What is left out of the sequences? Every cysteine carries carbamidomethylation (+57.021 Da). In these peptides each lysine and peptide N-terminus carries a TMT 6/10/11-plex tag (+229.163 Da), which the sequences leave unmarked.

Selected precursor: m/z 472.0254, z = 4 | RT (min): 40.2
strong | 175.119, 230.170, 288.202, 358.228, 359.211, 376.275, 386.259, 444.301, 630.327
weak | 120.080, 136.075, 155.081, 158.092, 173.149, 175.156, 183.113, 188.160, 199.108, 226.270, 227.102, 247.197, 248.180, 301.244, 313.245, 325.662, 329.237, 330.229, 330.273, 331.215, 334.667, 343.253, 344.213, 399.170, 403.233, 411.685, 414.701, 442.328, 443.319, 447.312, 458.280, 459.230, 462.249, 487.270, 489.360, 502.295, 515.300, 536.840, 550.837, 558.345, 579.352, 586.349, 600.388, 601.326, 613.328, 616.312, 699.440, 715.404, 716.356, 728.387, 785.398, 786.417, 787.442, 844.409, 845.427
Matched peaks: y1-NH3 (158.092) | y1 (175.119) | cleaved tag (230.170) | y2 (288.202) | a1 (301.244) | b1 (329.237) | y3 (403.233) | b2 (458.280) | y4 (502.295) | b3 (515.300) | b6(2+) (550.837) | b7(2+) (579.352) | y5-H2O (613.328) | b4 (630.327) | y6 (728.387)
Leading candidate: VEGDLKGPEVDIR
Est. probability: 99%
Precursor error: +0.1 ppm; Taxon: Homo sapiens; Stretches of unproven order: L5-K6, P8-E9

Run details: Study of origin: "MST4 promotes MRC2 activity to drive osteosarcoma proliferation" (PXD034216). Sampled organism(s): Homo sapiens. Experimental condition: strain: SaOS-2; material: osteosarcoma cells; tmt mix: MST4 overexpression and empty vector control, three replicates each. Digestion of the proteins employed trypsin. The instrument in this experiment was Orbitrap Fusion; ions were fragmented by HCD.